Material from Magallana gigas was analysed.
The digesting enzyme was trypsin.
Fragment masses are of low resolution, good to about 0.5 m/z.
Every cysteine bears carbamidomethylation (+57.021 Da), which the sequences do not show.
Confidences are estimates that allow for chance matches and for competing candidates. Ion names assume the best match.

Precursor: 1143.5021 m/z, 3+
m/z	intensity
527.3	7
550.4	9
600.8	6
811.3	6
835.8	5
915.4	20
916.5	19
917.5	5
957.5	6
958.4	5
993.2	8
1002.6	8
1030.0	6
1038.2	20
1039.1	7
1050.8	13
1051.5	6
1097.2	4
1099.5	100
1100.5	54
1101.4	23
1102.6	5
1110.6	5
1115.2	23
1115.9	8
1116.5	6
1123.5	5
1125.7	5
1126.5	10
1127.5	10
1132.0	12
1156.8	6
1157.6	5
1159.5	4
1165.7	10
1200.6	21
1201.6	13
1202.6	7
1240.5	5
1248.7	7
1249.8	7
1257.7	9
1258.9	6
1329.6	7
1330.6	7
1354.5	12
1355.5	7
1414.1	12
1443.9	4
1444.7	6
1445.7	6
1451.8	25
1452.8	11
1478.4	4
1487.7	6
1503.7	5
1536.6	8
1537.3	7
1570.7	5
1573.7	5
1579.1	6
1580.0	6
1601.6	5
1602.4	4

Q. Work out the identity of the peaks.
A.
mz,ion
915.4,y8
1002.6,y9
1099.5,y10
550.4,y10++
1200.6,y11
600.8,y11++
1329.6,y12
1444.7,y13
1038.2,y19++
1451.8,y26++
1536.6,y28++
527.3,b5
1126.5,b10
1240.5,b11
1354.5,b12
957.5,b17++
993.2,b18++
1050.8,b19++
1115.2,b20++
1165.7,b21++
1257.7,b23++
1579.1,b29++
1100.5,y10 iso1
1201.6,y11 iso1
1355.5,b12 iso1
1445.7,y13 iso1

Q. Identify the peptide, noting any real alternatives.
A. KVEVAPEEEDNNPFAEDADETPSPSQEDSPR - firm

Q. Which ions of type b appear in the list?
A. b5, b10, b11, b12, b17, b18, b19, b20, b21, b23 and b29.